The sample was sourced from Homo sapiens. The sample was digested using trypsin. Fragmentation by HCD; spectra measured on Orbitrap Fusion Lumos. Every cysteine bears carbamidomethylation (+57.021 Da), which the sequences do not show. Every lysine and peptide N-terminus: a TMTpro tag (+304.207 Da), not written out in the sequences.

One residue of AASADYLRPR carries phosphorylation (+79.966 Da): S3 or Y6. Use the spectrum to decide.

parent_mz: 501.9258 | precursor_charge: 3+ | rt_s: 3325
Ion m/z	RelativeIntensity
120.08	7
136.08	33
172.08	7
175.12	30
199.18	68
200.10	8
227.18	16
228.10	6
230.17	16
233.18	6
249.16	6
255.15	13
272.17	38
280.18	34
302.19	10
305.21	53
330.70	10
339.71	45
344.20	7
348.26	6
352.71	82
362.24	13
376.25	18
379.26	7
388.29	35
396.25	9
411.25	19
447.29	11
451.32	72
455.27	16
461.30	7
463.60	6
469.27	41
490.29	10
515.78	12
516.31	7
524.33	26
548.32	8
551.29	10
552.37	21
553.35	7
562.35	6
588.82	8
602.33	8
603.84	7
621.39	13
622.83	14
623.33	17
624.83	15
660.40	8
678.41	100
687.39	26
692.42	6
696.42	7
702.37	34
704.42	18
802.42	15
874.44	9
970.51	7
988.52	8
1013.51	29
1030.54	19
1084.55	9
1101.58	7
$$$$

AAS[+79.9663]ADYLRPR, with S3 as the site. Looking at y5++ at 352.71 and y5+ at 704.42, the match is with S3, not with Y6.

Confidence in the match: near certain
Peak labels: immonium Y at 136.08 | y1+ at 175.12 | y2-NH3+ at 255.15 | y2+ at 272.17 | whole tag at 305.21 | y5-NH3++ at 344.20 | a1+ at 348.26 | y5++ at 352.71 | b1+ at 376.25 | y3-NH3+ at 411.25 | b2+ at 447.29 | precursor-H3PO4+++ at 469.27 | y9-H3PO4++ at 515.78 | b3-H3PO4+ at 516.31 | y4-NH3+ at 524.33 | y5-NH3+ at 687.39 | b5-H3PO4+ at 702.37 | y5+ at 704.42 | y6-NH3+ at 802.42 | y9-H3PO4+ at 1030.54